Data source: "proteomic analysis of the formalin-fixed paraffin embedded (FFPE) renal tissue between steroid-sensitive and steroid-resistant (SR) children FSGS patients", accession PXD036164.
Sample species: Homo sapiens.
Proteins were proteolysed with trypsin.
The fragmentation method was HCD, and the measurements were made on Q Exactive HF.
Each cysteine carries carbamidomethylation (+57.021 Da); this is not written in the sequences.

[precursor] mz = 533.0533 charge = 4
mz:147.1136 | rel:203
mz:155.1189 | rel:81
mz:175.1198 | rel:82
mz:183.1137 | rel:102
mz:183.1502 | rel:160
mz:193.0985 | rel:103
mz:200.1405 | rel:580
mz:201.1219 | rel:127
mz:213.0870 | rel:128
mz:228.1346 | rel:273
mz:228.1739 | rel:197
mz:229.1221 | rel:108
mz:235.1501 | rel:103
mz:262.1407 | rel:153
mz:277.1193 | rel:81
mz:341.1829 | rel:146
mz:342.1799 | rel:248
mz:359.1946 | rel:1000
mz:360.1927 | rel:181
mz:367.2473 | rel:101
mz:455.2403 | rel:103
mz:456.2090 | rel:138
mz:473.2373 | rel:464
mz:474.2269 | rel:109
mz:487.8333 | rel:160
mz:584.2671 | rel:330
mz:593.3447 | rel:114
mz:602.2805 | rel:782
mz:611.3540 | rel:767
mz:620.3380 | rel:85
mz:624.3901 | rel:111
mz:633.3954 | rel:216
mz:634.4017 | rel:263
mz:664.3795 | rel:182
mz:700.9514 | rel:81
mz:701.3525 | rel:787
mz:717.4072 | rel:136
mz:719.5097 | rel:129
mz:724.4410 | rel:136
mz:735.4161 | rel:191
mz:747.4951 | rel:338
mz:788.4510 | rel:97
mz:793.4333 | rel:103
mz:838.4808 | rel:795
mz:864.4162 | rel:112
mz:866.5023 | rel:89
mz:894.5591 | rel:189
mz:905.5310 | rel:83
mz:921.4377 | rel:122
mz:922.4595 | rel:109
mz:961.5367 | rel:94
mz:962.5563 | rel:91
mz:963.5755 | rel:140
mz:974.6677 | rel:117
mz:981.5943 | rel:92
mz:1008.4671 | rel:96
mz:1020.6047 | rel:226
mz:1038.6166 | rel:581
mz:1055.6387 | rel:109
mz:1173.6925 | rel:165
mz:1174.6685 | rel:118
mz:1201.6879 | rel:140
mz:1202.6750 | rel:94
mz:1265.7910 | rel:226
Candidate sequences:
1. VKPIRPIGIFSGYVENPDK (0.99)
Modifications: none
Calculated mass: 2128.1681 Da
Error: +7.5 ppm
Explained intensity: 41%
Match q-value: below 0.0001
Taxon: Homo sapiens
Observed mass: 2128.184 Da
Stretches of unproven order: V1-K2, P3-I9
Annotated peaks:
y1	147.1136
b2	228.1739
y2	262.1407
y3-H2O	341.1829
y6-H2O(2+)	342.1799
y3	359.1946
internal PIR	367.2473
y4-NH3	456.2090
y4	473.2373
b9(2+)	487.8333
y5-H2O	584.2671
y5	602.2805
b12-H2O(2+)	624.3901
b12(2+)	633.3954
y6	701.3525
y7	864.4162
y8	921.4377
b9	974.6677
y9	1008.4671
b12	1265.7910